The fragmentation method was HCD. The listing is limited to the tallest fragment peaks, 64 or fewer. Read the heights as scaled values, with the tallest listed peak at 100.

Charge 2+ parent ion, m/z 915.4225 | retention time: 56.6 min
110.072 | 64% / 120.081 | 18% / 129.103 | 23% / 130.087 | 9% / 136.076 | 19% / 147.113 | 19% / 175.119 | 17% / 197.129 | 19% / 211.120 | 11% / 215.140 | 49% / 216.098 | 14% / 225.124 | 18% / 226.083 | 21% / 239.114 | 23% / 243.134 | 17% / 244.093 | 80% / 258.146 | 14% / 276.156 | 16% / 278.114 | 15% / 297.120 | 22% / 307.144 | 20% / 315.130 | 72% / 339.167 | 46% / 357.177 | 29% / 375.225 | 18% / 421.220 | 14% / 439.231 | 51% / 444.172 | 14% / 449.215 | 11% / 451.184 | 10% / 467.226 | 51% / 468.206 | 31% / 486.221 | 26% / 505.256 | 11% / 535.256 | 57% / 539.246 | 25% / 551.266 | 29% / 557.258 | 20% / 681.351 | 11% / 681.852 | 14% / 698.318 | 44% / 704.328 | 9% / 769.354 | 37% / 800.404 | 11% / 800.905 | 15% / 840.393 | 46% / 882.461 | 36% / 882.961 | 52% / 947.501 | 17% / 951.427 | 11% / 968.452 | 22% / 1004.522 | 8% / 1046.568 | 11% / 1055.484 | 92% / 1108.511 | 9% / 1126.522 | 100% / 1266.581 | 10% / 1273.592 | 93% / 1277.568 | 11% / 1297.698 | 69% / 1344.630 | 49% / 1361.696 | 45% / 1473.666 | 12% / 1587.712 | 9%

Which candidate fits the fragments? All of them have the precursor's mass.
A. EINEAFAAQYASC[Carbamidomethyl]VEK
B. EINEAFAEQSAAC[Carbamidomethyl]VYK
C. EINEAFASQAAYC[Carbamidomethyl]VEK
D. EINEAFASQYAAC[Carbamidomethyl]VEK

C.

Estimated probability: 0.99
Marked peaks: 147.113 -> y1 +K, 276.156 -> y2 +E, 375.225 -> y3 +V, 535.256 -> y4 +C[Carbamidomethyl], 698.318 -> y5 +Y, 769.354 -> y6 +A, 840.393 -> y7 +A, 968.452 -> y8 +Q, 1055.484 -> y9 +S, 1126.522 -> y10 +A, 1273.592 -> y11 +F, 1344.630 -> y12 +A, 1473.666 -> y13 +E, 1587.712 -> y14 +N, 243.134 -> b2 +EI, 357.177 -> b3 +N, 486.221 -> b4 +E, 557.258 -> b5 +A, 704.328 -> b6 +F, 129.103 -> y1-H2O, 130.087 -> y1-NH3, 258.146 -> y2-H2O, 951.427 -> y8-NH3, 1108.511 -> y10-H2O, 225.124 -> b2-H2O, 339.167 -> b3-H2O, 468.206 -> b4-H2O, 539.246 -> b5-H2O, 215.140 -> a2, 216.098 -> internal-SQ, 226.083 -> internal-NE-H2O, 244.093 -> internal-NE, 297.120 -> internal-NEA-H2O, 315.130 -> internal-NEA, 120.081 -> imm. F, 136.076 -> imm. Y